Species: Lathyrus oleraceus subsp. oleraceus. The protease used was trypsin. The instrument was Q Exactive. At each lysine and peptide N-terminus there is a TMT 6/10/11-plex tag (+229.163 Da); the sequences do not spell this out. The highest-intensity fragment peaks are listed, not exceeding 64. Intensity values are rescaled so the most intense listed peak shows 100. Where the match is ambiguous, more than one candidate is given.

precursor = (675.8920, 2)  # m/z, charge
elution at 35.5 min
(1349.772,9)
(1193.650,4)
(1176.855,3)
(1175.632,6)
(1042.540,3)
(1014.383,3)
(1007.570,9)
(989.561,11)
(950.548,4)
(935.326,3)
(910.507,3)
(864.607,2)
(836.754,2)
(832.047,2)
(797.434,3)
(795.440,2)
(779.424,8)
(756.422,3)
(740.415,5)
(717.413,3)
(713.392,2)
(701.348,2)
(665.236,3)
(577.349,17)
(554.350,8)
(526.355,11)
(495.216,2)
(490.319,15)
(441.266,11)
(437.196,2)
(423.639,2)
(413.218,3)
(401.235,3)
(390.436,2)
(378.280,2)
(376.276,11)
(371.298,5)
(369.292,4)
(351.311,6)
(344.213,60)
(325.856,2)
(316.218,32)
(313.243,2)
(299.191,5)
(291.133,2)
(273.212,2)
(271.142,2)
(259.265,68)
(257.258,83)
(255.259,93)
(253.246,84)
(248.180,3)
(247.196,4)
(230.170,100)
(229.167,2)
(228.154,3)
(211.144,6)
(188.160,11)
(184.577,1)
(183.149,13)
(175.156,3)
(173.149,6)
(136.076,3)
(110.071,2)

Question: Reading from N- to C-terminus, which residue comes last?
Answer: Lysine [K].

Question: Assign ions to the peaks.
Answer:
- 376.276: y1+ +K
- 910.507: y5+
- 1007.570: y6+ +P
- 344.213: b1+ +N
- 441.266: b2+ +P
- 554.350: b3+ +L
- 316.218: a1+
- 526.355: a3+
- 136.076: immonium Y
- 230.170: cleaved tag

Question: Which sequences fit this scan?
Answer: NPLEEYK, strong

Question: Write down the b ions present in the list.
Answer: b1, b2 and b3.